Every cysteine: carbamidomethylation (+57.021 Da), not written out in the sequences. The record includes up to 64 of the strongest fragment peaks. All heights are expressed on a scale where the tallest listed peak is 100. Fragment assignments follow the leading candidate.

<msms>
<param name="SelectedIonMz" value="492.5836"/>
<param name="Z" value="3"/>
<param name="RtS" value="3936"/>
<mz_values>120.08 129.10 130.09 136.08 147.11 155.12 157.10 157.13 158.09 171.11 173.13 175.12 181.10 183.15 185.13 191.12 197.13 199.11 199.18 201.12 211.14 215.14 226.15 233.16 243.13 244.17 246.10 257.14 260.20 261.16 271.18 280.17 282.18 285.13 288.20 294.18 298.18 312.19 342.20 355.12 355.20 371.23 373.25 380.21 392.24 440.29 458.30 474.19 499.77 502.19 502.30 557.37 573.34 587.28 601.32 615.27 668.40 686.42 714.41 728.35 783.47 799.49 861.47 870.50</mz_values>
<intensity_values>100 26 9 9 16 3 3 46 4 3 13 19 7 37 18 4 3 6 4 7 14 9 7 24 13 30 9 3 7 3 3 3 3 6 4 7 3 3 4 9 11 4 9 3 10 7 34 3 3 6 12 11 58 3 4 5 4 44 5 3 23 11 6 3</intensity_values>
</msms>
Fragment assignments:
mz,ion
120.08,immonium F
129.10,y1-H2O
130.09,y1-NH3
147.11,y1
226.15,y2-H2O
233.16,a2
244.17,y2
261.16,b2
342.20,internal-LLD
355.12,internal-GCH
355.20,y3-H2O
499.77,y8²⁺
502.19,internal-GCHF
587.28,a5
601.32,y5
615.27,b5
714.41,y6
861.47,y7
Likeliest peptide: FIGCHFLLDEPK [0.99]
Elemental formula: C69H102N16O18S
Monoisotopic mass: 1474.7279 Da
Error: +0.7 ppm
Intensity explained: 34%
Cleavages seen: 7 of 11
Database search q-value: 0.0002
From protein: Tpl protein (TDE_0113, Q73RH5)
Location: 134-145
Organism: Treponema denticola
Stretches of unproven order: F1-I2, G3-C4, L8-E10

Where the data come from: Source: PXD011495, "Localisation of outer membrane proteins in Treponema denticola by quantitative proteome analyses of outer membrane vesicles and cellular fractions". Taxon: Treponema denticola ATCC 35405. Conditions of this sample: strain: ATCC 35405. Digestion: trypsin. The instrument was Q Exactive.